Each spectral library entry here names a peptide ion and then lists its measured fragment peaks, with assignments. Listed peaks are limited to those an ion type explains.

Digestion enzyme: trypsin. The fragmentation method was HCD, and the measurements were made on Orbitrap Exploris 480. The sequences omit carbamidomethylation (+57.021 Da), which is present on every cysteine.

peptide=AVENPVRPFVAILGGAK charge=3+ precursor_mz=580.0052
120.080 20 imm(F)
129.102 24 y1-H2O+
130.085 10 y1-NH3+
143.117 100 a2+
147.112 20 y1+
157.133 4 internal AI-CO
169.133 4 internal PV-CO
171.112 42 b2+
185.128 4 internal AI
197.128 4 internal PV
200.138 5 y2-H2O+
201.122 8 y2-NH3+
216.098 3 internal EN-CO
218.149 8 y2+
226.081 7 internal EN-H2O
228.133 4 internal LGG
229.117 4 internal VE
244.092 7 internal EN
275.171 9 y3+
300.153 5 b3+
332.191 21 y4+
353.226 3 internal PVR
374.711 3 b7-H2O++
445.273 17 y5+
558.356 6 y6+
564.844 4 y11++
614.381 3 y12++
629.398 9 y7+
662.905 39 y13++
719.926 19 y14++
748.408 6 b7-H2O+
775.438 3 y15-H2O++
775.941 5 y15-NH3++
784.447 35 y15++
972.586 9 y10+
1010.535 7 b9+
1293.720 3 b12+
Match probability: 99%

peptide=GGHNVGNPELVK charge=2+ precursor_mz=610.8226
110.071 100 imm(H)
129.102 54 y1-H2O+
130.086 38 y1-NH3+
147.112 74 y1+
195.088 6 internal GH
199.107 9 internal PE-CO
224.114 20 a3+
227.102 28 internal PE
234.098 35 b3-H2O+
246.181 41 y2+
252.109 83 b3+
338.154 12 a4+
340.186 16 internal PEL
358.658 8 b8-NH3++
359.264 18 y3+
366.151 57 b4+
367.172 18 b8++
398.166 9 internal GNPE
423.179 6 b9-NH3++
431.693 20 b9++
437.226 15 a5+
439.253 8 internal PELV
465.219 33 b5+
522.243 14 b6+
553.799 20 y10++
585.359 31 y5+
601.814 6 precursor-H2O++
619.257 17 b7-NH3+
636.283 43 b7+
699.403 6 y6+
756.422 44 y7+
845.354 10 b9-NH3+
855.494 29 y8+
862.381 32 b9+
947.465 6 a10+
952.504 7 y9-NH3+
958.437 10 b10-NH3+
969.534 42 y9+
975.464 18 b10+
Match probability: 99%

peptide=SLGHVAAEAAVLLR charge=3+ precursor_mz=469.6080
110.071 29 imm(H)
143.117 46 internal LG-CO
158.092 9 y1-NH3+
171.112 20 internal LG
173.128 39 a2+
175.118 67 y1+
183.111 69 b2-H2O+
185.165 12 internal VL-CO
195.087 10 internal GH
199.180 17 internal LL-CO
201.086 13 internal AE
201.123 56 b2+
213.159 10 internal VL
227.174 13 internal LL
271.175 12 y2-NH3+
284.194 8 internal AVL
288.202 30 y2+
395.201 23 b4+
401.284 100 y3+
494.271 23 b5+
500.352 80 y4+
565.300 27 b6+
571.388 62 y5+
636.342 29 b7+
642.431 36 y6+
765.384 34 b8+
836.421 25 b9+
907.462 11 b10+
Match probability: 99%

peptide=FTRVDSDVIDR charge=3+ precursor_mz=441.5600
120.080 100 imm(F)
158.092 5 y1-NH3+
175.118 36 y1+
221.128 4 a2+
231.114 4 b2-H2O+
273.119 4 y2-NH3+
290.145 12 y2+
403.229 27 y3+
472.250 4 internal TRVD
502.298 9 y4+
588.302 11 y10++
617.320 5 y5+
619.318 7 b5+
678.357 5 a6+
706.343 5 b6+
821.375 25 b7+
Match probability: 99%